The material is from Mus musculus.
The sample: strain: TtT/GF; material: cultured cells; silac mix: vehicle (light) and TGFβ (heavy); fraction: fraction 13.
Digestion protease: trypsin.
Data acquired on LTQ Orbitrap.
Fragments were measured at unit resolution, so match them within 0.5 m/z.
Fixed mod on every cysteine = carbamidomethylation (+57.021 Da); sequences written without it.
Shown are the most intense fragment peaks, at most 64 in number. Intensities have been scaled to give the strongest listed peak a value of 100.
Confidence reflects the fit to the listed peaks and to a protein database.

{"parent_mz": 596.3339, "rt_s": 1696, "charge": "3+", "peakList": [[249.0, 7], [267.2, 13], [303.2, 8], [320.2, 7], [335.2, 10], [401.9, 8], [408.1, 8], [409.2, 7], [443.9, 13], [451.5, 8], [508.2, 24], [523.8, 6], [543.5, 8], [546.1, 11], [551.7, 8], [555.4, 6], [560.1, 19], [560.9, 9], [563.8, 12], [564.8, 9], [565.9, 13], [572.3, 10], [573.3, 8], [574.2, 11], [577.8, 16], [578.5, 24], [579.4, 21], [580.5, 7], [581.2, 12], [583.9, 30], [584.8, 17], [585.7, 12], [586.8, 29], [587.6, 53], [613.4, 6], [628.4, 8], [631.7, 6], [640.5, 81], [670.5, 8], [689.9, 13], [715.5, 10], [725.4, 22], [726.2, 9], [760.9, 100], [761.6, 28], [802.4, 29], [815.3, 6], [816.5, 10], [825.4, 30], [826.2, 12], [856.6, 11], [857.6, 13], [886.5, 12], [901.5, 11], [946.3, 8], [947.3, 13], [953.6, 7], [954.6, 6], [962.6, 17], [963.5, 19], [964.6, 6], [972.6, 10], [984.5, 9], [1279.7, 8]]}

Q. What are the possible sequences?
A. {"HEAAVPPLAVSSSR(+6.02)PEK(+6.02)": "99%"}

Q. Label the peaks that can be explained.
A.
b2-H2O	249.0
b2	267.2
b6^2+	303.2
b3-H2O	320.2
y7^2+	401.9
b8^2+	408.1
b9^2+	443.9
y8^2+	451.5
b5	508.2
y10^2+	543.5
y5	628.4
y12^2+	640.5
y13^2+	689.9
y6	715.5
y14^2+	725.4
y15^2+	760.9
y7	802.4
b8	815.3
y16^2+	825.4
b9	886.5
y8	901.5
y9	972.6
y12	1279.7

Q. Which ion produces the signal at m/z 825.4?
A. The ion y16^2+ gives the peak at m/z 825.4; it corresponds to the last 16 residues (EAAVPPLAVSSSRPEK), charge 2+.

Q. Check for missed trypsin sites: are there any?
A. Count: 0.

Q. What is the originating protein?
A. Zinc finger CCCH domain-containing protein 14 (Zc3h14, Q8BJ05), residues 110 to 126.